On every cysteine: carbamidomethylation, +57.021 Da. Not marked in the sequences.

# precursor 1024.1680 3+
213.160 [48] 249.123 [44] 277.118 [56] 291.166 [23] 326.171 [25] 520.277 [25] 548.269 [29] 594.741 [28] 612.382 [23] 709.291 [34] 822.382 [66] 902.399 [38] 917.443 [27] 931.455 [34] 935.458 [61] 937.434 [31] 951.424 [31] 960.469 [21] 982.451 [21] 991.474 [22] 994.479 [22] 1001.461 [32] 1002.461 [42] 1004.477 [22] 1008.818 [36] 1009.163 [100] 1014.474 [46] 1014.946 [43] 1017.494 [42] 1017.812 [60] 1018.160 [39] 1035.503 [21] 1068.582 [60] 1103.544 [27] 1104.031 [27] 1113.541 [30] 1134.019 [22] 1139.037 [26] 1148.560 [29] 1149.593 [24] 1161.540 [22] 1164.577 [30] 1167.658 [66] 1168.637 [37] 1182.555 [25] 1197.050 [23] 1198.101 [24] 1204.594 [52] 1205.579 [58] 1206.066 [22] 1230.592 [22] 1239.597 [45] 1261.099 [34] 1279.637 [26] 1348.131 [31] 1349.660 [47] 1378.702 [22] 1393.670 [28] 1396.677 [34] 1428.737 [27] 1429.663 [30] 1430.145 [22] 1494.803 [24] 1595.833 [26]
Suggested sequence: VLYDAEISQIHQSVTDTNVILSMDNSR and a sodium ion in place of a proton (+21.982 Da), position not fixed by the fragments 40%; or another sequence or form 60%
Observed mass: 3069.482 Da
Fragment ions:
b2: 213.160
y6: 709.291
y7: 822.382
y8-18: 917.443
y8: 935.458
b9-17: 1002.461
y9-17: 1017.494
p-18(3+): 1018.160
y20(2+): 1134.019
y10: 1148.560
b24(2+): 1348.131
b25-17(2+): 1396.677
y25(2+): 1429.663

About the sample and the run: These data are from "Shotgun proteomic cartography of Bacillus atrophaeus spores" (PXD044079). Material from Bacillus atrophaeus ATCC 9372 was analysed. Experimental condition: strain: ATCC 9372; material: spores; extract: SDS-PAGE single band, trypsin digest. enzyme=trypsin. Instrument for these spectra: Q Exactive HF.